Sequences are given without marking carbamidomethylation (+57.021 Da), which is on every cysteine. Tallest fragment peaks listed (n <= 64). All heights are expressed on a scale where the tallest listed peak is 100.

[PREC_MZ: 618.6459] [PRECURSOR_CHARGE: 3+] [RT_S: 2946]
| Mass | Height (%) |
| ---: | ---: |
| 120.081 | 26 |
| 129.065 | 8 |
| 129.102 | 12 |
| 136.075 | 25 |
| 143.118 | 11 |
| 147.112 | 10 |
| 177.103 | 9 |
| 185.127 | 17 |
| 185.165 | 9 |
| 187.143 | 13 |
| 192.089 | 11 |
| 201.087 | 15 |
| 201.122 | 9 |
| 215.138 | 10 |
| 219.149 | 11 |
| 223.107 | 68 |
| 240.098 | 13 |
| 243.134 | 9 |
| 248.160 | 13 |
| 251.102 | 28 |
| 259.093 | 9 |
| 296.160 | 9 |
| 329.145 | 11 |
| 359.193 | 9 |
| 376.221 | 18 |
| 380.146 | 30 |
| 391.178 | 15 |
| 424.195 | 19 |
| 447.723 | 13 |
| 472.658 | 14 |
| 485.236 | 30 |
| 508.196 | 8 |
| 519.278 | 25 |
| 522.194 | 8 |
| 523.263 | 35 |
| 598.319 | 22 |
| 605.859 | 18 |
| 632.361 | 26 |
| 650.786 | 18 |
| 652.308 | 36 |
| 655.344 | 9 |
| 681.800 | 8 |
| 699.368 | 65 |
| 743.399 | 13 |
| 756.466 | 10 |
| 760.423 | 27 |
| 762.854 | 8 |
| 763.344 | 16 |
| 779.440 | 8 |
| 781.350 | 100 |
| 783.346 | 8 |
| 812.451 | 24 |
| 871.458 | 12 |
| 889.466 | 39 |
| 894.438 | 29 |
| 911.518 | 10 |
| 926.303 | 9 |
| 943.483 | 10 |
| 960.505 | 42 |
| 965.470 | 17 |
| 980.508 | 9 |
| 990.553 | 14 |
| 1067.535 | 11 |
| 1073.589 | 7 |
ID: HSQAVEELAEQLE(me)QTK
Posterior probability: 90%
Modified residues: methylation on E13
Elemental formula: C78H128N22O30
Theoretical neutral mass: 1852.9167 Da
Share of listed intensity explained: 51%
Cleavages seen: 12 of 15
Protein: Myosin-9 (MYH9, P35579)
Protein positions: 1194-1209
Measured neutral mass: 1852.916 Da
Order taken from the database: H1-A4
Ions assigned: 781.350 is b7, 960.505 is y8, 889.466 is y7, 652.308 is b6, 523.263 is b5, 894.438 is b8, 760.423 is y6, 632.361 is y5, 519.278 is y4, 424.195 is b4, 376.221 is y3, 965.470 is b9, 185.127 is int LA, 763.344 is b7-18, 391.178 is b7^2, 201.087 is int AE, 743.399 is y6-17, 248.160 is y2, 447.723 is b8^2, 129.102 is y1-18, 871.458 is y7-18, 329.145 is int AEQ, 147.112 is y1, 215.138 is int EL-28, 943.483 is y8-17, 243.134 is int EL, 259.093 is int EE, 359.193 is y3-17, 1073.589 is y9

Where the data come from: The sample was sourced from Homo sapiens. The peptides result from digestion with trypsin. Measured on Orbitrap Fusion Lumos (HCD).